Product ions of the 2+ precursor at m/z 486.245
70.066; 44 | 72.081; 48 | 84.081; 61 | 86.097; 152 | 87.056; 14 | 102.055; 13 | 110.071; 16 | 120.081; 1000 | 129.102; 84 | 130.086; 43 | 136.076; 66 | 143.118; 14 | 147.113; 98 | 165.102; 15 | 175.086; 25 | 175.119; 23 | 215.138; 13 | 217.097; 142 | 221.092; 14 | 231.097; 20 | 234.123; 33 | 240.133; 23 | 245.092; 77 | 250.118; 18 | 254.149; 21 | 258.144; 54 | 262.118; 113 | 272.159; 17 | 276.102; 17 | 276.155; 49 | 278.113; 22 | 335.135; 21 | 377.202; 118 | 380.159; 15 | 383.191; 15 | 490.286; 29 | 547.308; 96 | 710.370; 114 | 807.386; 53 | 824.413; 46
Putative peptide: FNYGLTEK - 0.99
Mods: none
Molecular formula: C45H66N10O14
Monoisotopic mass: 970.4760 Da
Matched intensity: 86%
Cleavages seen: 7 of 7
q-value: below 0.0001
Source protein: Small ribosomal subunit protein uS4c (rps4, A0T0H2)
Organism: Phaeodactylum tricornutum
Measured neutral mass: 970.475 Da
Fragment assignments: [(84.081, "immonium K-17"), (86.097, "immonium L/I"), (87.056, "immonium N"), (102.055, "immonium E"), (120.081, "immonium F"), (129.102, "y1-18"), (130.086, "y1-17"), (136.076, "immonium Y"), (147.113, "y1"), (215.138, "int. LT"), (221.092, "int. YG"), (231.097, "int. TE"), (234.123, "a2"), (245.092, "b2-17"), (250.118, "int. NY-28"), (254.149, "int. GLT-18"), (258.144, "y2-18"), (262.118, "b2"), (272.159, "int. GLT"), (276.155, "y2"), (278.113, "int. NY"), (335.135, "int. NYG"), (377.202, "y3"), (490.286, "y4"), (547.308, "y5"), (710.370, "y6"), (807.386, "y7-17"), (824.413, "y7")]

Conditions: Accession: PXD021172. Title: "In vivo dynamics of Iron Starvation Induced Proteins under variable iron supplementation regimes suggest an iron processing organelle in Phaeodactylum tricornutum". The sample was taken from Phaeodactylum tricornutum. The sample: material: cells. Protein cleavage by trypsin. Instrument = Q Exactive Plus.